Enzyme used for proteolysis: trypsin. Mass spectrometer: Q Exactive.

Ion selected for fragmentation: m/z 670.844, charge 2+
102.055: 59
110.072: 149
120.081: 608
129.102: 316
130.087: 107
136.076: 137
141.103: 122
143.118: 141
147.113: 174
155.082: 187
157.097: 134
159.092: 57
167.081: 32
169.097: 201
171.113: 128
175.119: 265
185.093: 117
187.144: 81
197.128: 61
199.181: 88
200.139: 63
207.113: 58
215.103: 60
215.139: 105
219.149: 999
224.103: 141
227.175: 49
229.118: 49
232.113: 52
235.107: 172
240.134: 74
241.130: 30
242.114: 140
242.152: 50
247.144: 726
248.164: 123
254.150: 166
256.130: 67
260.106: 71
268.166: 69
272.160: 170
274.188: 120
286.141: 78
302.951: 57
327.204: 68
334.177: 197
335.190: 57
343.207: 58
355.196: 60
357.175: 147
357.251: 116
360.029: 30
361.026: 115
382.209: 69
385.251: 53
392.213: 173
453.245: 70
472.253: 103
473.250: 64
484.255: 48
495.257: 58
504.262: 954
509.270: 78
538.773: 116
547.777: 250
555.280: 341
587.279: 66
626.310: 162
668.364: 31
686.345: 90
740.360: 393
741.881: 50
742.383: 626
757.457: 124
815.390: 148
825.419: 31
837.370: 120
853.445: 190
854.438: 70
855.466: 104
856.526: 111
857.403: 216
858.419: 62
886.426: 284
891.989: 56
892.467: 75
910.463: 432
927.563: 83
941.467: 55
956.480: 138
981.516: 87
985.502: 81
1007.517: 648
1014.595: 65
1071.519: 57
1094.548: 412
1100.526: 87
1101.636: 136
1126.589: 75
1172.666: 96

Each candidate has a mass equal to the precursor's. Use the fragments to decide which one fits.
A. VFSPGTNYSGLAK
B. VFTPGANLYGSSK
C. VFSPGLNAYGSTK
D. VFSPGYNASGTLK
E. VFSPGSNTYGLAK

Choice C, VFSPGLNAYGSTK.

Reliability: very high
Assigned peaks:
y1: 147.113
y2: 248.164
y3: 335.190
y4: 392.213
y5: 555.280
y6: 626.310
y7: 740.360
y8: 853.445
y9: 910.463
y10: 1007.517
y10²⁺: 504.262
y11: 1094.548
y11²⁺: 547.777
b2: 247.144
b3: 334.177
y1-H2O: 129.102
y1-NH3: 130.087
y10-H2O²⁺: 495.257
y11-H2O²⁺: 538.773
a2: 219.149
GL-CO internal: 143.118
PG internal: 155.082
SP-CO internal: 157.097
SP-H2O internal: 167.081
GL internal: 171.113
SP internal: 185.093
FS-CO internal: 207.113
SPG-H2O internal: 224.103
FS internal: 235.107
SPG internal: 242.114
PGL internal: 268.166
SPGL internal: 355.196
PGLN internal: 382.209
PGLNA internal: 453.245
Imm-F: 120.081
Imm-Y: 136.076